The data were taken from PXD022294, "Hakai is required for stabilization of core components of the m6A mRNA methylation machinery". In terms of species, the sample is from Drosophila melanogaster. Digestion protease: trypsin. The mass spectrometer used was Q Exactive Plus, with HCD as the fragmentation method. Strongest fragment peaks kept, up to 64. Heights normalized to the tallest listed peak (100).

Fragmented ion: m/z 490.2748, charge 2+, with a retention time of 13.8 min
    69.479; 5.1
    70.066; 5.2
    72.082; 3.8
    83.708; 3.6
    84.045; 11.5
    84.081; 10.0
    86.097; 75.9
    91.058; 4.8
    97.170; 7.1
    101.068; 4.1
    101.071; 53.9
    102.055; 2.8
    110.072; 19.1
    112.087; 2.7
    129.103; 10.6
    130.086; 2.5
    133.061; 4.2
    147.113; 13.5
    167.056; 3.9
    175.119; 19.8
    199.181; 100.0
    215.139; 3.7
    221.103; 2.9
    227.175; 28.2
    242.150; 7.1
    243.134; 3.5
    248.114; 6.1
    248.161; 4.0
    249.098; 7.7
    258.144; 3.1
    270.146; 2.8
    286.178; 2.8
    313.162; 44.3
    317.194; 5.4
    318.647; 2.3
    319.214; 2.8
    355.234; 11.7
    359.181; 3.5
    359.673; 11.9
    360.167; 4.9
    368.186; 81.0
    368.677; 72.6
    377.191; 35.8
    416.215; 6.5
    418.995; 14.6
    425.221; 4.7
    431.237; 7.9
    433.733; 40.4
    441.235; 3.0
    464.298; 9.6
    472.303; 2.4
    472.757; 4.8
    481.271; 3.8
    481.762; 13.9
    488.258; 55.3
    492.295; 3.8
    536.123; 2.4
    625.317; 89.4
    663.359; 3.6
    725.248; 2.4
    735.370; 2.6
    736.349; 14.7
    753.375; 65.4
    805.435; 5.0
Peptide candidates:
1. LIQHGNAAR [0.99]
Mods: none; Precursor mass error: -0.9 ppm; Cleavages seen: 7 of 8; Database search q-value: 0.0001; Neutral mass: 978.535 Da
Fragment annotation:
a2: 199.18
y6: 625.32
immonium L/I: 86.10
y7-NH3++: 368.68
y7: 753.38
y5: 488.26
immonium Q: 101.07
y6++: 313.16
y8++: 433.73
y7++: 377.19
b2: 227.18
y1: 175.12
immonium H: 110.07
y7-NH3: 736.35
parent-NH3++: 481.76
b3: 355.23
immonium Q-NH3: 84.05
a4: 464.30
y4: 431.24
internal IQ: 242.15
y3: 317.19
b8: 805.44
y8-NH3++: 425.22
b4: 492.30
parent-H2O++: 481.27
b6: 663.36
immonium R-NH3: 112.09